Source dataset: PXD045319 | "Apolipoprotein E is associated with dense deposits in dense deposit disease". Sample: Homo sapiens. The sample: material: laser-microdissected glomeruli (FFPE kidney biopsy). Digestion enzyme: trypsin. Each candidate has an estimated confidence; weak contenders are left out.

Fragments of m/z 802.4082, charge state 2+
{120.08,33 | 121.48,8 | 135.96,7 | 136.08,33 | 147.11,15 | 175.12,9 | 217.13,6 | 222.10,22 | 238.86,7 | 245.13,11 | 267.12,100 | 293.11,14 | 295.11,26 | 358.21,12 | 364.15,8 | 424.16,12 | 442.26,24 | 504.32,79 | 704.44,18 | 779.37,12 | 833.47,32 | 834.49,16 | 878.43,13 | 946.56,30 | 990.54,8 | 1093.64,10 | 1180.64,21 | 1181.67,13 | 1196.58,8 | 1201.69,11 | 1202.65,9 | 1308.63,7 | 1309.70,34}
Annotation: 147.11 [y1 +K], 504.32 [y4 +PFL], 704.44 [y6 +SL], 833.47 [y7 +E], 946.56 [y8 +I], 1093.64 [y9 +F], 1180.64 [y10 +S], 1309.70 [y11 +E], 295.11 [b2 +MY], 424.16 [b3 +E], 267.12 [a2], 217.13 [internal PF-CO], 245.13 [internal PF], 293.11 [internal YE], 358.21 [internal LPF], 364.15 [internal ESF], 120.08 [immonium F], 136.08 [immonium Y]
Candidate: MYESFIESLPFLK
Certainty: 99%
PTMs: none
Chemical formula: C77H114N14O21S
Precursor mass error: +0.9 ppm
Share of listed intensity explained: 74%
Bond coverage: 8 of 12
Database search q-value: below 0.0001
Observed mass: 1602.802 Da